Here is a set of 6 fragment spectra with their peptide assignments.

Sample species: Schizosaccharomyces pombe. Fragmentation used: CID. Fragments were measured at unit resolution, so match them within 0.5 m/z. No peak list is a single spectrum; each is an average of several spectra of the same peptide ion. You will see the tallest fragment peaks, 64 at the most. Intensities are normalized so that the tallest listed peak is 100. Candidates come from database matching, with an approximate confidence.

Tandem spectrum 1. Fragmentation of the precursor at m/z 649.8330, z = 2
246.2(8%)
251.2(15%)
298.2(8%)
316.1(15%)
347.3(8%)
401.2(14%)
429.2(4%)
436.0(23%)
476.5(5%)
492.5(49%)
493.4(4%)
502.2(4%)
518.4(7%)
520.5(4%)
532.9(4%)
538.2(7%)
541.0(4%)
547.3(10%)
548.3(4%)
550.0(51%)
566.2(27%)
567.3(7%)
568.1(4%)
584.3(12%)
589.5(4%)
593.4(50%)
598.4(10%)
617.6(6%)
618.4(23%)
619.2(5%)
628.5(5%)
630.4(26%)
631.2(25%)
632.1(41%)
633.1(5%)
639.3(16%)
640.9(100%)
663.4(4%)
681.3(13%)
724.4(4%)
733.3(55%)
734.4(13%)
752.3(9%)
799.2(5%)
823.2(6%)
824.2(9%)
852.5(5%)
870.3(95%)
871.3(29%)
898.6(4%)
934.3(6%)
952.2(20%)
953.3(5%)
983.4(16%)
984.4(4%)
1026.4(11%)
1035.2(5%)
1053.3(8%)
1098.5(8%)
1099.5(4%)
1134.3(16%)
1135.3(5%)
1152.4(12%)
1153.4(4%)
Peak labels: 246.2 y2 | 547.3 y5 | 618.4 y6 | 733.3 y7 | 870.3 y8 | 983.4 y9 | 492.5 y9++ | 1098.5 y10 | 550.0 y10++ | 593.4 y11++ | 316.1 b3 | 429.2 b4 | 566.2 b5 | 681.3 b6 | 752.3 b7 | 823.2 b8 | 1053.3 b10 | 1152.4 b11 | 584.3 y11-H2O++ | 298.2 b3-H2O | 934.3 b9-H2O | 401.2 a4 | 538.2 a5 | 640.9 p-H2O++ | 567.3 b5 13C | 734.4 y7 13C | 871.3 y8 13C | 984.4 y9 13C | 1099.5 y10 13C | 1153.4 b11 13C
Top candidate: LSDIHDAAETVK (0.99)
Modifications: none
Share of listed intensity explained: 67%

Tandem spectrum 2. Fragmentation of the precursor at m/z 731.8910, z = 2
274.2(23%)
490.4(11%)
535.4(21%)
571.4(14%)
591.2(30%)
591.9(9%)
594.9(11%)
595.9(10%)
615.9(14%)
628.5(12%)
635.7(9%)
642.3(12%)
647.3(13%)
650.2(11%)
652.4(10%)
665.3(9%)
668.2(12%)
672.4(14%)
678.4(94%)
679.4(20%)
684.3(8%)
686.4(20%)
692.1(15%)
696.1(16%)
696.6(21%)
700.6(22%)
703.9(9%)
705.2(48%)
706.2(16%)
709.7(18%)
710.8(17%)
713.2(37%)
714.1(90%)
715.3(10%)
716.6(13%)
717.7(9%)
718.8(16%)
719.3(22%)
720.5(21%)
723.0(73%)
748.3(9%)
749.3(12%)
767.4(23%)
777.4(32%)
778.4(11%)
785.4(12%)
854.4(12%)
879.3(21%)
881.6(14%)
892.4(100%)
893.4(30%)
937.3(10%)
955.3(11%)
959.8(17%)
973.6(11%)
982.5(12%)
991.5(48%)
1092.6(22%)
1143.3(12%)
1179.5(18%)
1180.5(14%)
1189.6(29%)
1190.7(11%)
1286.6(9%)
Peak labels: 274.2 y2 | 490.4 y4 | 591.2 y5 | 678.4 y6 | 777.4 y7 | 892.4 y8 | 991.5 y9 | 1092.6 y10 | 1179.5 y11 | 571.4 b6 | 686.4 b7 | 785.4 b8 | 973.6 b10 | 1189.6 b12 | 767.4 b8-H2O | 854.4 b9-H2O | 723.0 p-H2O++ | 679.4 y6 13C | 778.4 y7 13C | 893.4 y8 13C | 1180.5 y11 13C | 1190.7 b12 13C
Top candidate: LGLSTVDVSTTDVR (0.99)
Modifications: none
Share of listed intensity explained: 48%

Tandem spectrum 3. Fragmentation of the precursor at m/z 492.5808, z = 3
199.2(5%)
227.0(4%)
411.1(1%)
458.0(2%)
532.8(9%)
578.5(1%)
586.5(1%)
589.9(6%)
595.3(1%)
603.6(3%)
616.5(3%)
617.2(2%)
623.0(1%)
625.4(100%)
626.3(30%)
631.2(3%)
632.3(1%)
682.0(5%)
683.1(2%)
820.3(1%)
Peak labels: 532.8 y8++ | 589.9 y9++ | 625.4 y10++ | 682.0 y11++ | 227.0 b2 | 616.5 y10-H2O++ | 199.2 a2
Top candidate: LIANPFSYEEHR (0.90)
Modifications: none
Share of listed intensity explained: 73%

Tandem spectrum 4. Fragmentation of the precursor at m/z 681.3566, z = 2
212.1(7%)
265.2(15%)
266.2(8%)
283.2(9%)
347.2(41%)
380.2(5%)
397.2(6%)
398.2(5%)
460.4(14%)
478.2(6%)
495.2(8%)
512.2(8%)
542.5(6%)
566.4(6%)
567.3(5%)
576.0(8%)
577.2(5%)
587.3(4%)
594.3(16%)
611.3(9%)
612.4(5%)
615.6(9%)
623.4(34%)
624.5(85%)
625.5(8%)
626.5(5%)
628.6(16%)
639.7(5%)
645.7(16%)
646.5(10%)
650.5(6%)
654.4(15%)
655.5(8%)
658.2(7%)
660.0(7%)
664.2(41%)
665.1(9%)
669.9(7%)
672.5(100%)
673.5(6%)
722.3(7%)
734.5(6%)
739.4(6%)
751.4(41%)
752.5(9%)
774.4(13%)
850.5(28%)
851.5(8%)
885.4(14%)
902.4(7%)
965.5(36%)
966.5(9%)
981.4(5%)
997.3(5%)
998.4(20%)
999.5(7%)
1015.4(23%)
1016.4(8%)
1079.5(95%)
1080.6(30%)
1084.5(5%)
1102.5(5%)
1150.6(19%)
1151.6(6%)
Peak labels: 347.2 y3 | 460.4 y4 | 623.4 y5 | 751.4 y6 | 850.5 y7 | 965.5 y8 | 1079.5 y9 | 1150.6 y10 | 576.0 y10++ | 624.5 y11++ | 212.1 b2 | 283.2 b3 | 397.2 b4 | 512.2 b5 | 611.3 b6 | 739.4 b7 | 902.4 b8 | 1015.4 b9 | 1102.5 b10 | 265.2 b3-H2O | 380.2 b4-NH3 | 495.2 b5-NH3 | 594.3 b6-NH3 | 722.3 b7-NH3 | 885.4 b8-NH3 | 998.4 b9-NH3 | 1084.5 b10-H2O | 672.5 p-H2O++ | 752.5 y6 13C | 851.5 y7 13C | 966.5 y8 13C | 999.5 b9-NH3 13C | 1016.4 b9 13C | 1080.6 y9 13C | 1151.6 y10 13C
Top candidate: NPANDVQYISIK (0.99)
Modifications: none
Share of listed intensity explained: 75%

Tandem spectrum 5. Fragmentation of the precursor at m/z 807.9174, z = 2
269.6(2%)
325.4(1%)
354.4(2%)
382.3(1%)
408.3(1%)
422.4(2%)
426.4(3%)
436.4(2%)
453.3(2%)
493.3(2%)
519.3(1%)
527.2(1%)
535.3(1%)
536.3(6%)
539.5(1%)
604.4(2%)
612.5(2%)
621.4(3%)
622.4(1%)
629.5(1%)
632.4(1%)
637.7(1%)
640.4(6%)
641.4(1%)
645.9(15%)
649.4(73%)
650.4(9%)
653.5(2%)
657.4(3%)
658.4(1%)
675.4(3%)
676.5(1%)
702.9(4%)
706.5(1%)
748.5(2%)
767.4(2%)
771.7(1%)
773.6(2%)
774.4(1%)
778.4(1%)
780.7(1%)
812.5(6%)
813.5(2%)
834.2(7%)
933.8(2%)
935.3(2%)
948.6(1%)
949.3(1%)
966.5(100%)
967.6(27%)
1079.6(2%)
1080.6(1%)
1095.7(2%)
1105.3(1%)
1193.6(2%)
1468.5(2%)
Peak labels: 966.5 y9 | 645.9 y12++ | 702.9 y13++ | 536.3 b5 | 812.5 b7 | 621.4 a6 | 649.4 y6 or b6 | 813.5 b7 13C | 967.6 y9 13C
Top candidate: Q(-17.03)VNPNIYPGNIAGFK (0.99)
Modifications: cyclisation to pyroglutamate on Q1
Share of listed intensity explained: 72%

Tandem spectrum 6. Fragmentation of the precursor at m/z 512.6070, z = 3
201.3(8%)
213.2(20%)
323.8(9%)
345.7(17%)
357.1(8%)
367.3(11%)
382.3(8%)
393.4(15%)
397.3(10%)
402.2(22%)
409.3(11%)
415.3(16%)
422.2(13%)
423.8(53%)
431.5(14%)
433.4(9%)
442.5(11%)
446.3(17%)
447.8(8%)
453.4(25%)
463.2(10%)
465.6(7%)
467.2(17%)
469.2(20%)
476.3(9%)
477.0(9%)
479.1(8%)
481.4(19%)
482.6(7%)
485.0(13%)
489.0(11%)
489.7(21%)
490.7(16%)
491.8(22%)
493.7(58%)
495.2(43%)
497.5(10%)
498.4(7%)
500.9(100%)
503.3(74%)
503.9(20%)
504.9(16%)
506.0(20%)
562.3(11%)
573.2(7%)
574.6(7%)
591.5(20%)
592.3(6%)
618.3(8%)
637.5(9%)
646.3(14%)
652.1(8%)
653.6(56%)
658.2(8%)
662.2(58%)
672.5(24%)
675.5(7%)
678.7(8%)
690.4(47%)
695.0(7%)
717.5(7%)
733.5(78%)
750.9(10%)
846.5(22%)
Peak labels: 646.3 y5 | 323.8 y5++ | 733.5 y6 | 367.3 y6++ | 846.5 y7 | 423.8 y7++ | 662.2 y11++ | 213.2 b2 | 591.5 b5 | 690.4 b6 | 345.7 b6++ | 402.2 b7++ | 393.4 b7-H2O++ | 672.5 b12-H2O++ or b6-H2O
Top candidate: LVTYNVLSNDELR (0.99)
Modifications: none
Share of listed intensity explained: 32%